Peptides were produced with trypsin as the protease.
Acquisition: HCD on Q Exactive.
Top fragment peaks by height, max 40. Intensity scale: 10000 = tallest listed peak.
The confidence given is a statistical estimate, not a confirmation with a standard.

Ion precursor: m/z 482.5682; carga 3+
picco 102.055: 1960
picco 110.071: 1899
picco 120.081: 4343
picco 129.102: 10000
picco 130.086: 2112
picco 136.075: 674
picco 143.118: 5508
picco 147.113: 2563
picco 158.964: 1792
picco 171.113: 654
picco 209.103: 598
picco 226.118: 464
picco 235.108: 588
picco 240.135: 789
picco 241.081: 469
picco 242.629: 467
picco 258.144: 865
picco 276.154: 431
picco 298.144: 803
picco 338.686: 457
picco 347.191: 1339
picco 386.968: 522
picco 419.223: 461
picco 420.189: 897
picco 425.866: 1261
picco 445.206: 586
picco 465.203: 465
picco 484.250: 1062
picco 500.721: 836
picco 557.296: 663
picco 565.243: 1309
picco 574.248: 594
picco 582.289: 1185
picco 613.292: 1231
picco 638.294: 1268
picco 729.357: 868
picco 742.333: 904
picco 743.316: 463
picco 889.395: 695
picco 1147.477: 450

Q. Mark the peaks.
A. y_1 +K (147.113) | y_2 +E (276.154) | y_3 +A (347.191) | y_4 +H (484.250) | y_4^2 (242.629) | y_5 +E (613.292) | y_6 +E (742.333) | y_7 +F (889.395) | y_7^2 (445.206) | y_9 +EE (1147.477) | y_9^2 (574.248) | y_10^2 +K (638.294) | y_10^3 (425.866) | b_2 +GL (171.113) | b_5 +KEE (557.296) | y_1-H2O (129.102) | y_1-NH3 (130.086) | y_2-H2O (258.144) | y_5-H2O^2 (298.144) | y_8-H2O^2 (500.721) | y_9-H2O^2 (565.243) | a_2 (143.118) | int. HA (209.103) | imm E (102.055) | imm H (110.071) | imm F (120.081)

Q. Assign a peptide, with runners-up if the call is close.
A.
#1 GLKEEFEEHAEK (99%)